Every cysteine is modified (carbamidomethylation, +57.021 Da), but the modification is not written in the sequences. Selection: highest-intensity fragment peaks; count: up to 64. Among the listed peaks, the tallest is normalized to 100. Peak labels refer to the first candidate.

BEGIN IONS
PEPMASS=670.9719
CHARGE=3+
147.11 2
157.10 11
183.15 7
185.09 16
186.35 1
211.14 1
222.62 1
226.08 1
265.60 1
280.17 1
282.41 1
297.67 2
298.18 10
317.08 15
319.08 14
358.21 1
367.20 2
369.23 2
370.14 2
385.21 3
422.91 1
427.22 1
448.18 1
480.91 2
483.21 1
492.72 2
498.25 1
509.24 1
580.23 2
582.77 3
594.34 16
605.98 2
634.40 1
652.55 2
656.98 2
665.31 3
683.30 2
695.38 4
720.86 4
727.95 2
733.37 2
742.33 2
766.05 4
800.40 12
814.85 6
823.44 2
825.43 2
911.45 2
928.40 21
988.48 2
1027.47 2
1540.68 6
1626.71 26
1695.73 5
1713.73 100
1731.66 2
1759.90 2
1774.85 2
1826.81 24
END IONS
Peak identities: 147.11 -> y1 +K, 509.24 -> y5, 683.30 -> y7 +SS, 928.40 -> y10 +SGT, 1027.47 -> y11 +V, 582.77 -> y12++ +H, 1626.71 -> y18, 1713.73 -> y19 +S, 1826.81 -> y20 +I, 185.09 -> b2 +SP, 298.18 -> b3 +I, 385.21 -> b4 +S, 492.72 -> b11++, 1695.73 -> y19-H2O, 280.17 -> b3-H2O, 367.20 -> b4-H2O, 157.10 -> a2, 183.15 -> internal-PI-CO, 211.14 -> internal-PI
Top candidate: SPISSGSSGSHVSGTSSSSGMK [fairly confident]
Precursor mass error: -1.1 ppm; Bonds covered: 9 of 21; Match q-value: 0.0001; Source protein: Mediator of RNA polymerase II transcription subunit 1 (Med1, Q925J9); Position in protein: 1225-1246; Neutral mass: 2009.894 Da; Order not fixed by the main ion series: S1-P2, S5-S10, S13-T15, S18-M21

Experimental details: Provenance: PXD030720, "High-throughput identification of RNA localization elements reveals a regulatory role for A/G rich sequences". Sample from Mus musculus. Recorded for this sample: material: RNA pull-down eluate from differentiated neuronal cell lysate; extract: desthiobiotinylated RNA affinity purification. Enzyme used for proteolysis: trypsin. The mass spectrometer used for acquisition was Q Exactive HF. Where isotope peaks gave a fragment's charge, it was converted to its singly charged m/z.